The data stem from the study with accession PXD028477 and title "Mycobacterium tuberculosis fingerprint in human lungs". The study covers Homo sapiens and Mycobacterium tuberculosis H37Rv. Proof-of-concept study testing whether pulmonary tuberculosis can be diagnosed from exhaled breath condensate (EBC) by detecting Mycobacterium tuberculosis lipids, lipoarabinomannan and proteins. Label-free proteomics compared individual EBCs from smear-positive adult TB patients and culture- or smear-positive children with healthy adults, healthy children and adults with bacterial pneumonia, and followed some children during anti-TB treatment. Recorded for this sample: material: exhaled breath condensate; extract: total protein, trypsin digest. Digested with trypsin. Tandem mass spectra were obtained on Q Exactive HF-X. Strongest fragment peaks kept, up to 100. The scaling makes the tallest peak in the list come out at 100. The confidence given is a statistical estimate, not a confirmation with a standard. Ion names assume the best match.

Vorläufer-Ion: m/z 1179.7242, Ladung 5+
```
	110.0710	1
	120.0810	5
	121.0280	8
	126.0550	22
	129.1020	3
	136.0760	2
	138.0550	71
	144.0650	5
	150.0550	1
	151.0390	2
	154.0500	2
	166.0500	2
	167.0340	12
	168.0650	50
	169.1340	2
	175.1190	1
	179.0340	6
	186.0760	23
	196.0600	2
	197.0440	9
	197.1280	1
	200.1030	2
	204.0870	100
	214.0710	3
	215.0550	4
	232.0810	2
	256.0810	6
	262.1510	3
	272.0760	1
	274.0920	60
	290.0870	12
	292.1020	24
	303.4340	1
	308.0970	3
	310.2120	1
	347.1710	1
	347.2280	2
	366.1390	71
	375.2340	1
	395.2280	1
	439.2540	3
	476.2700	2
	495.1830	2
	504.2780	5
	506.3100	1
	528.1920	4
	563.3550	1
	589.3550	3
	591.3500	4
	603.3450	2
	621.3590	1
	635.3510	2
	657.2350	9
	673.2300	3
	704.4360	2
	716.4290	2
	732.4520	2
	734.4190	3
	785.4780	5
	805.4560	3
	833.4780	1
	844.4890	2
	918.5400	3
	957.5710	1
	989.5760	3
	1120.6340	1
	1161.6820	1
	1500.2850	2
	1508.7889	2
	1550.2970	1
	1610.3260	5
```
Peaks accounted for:
mz,ion
175.1190,y1
262.1510,y2
375.2340,y3
504.2780,y4
603.3450,y5
716.4290,y6
844.4890,y7
957.5710,y8
1120.6340,y9
506.3100,b5
635.3510,b6
734.4190,b7
805.4560,b8
918.5400,b9
989.5760,b10
138.0550,HexNAc fragment oxonium
144.0650,HexNAc fragment oxonium
168.0650,HexNAc-2H2O oxonium
186.0760,HexNAc-H2O oxonium
204.0870,HexNAc oxonium
274.0920,NeuAc-H2O oxonium
290.0870,NeuGc-H2O oxonium
292.1020,NeuAc oxonium
308.0970,NeuGc oxonium
366.1390,HexHexNAc oxonium
528.1920,Hex2HexNAc oxonium
657.2350,HexHexNAcNeuAc oxonium
1508.7889,Y0++
1610.3260,Y1++
110.0710,immonium H
120.0810,immonium F
136.0760,immonium Y
What it could be: {"VVHAVEVALATFNAESN[Glycan:HexNAc5Hex6NeuAc2NeuGc1]GSYLQLVEISR isolated at M+1": "90%"}
Chemical formula: C243H390N44O123 | Theoretical neutral mass: 5892.5615 Da | Intensity explained: 79% | Bonds covered: 15 of 27 | From protein: Alpha-2-HS-glycoprotein (AHSG, P12763) | Protein's organism: Bos taurus | Measured neutral mass: 5893.585 Da (M+1 peak) | Residues whose order the peaks leave open: V1-V5, T11-S19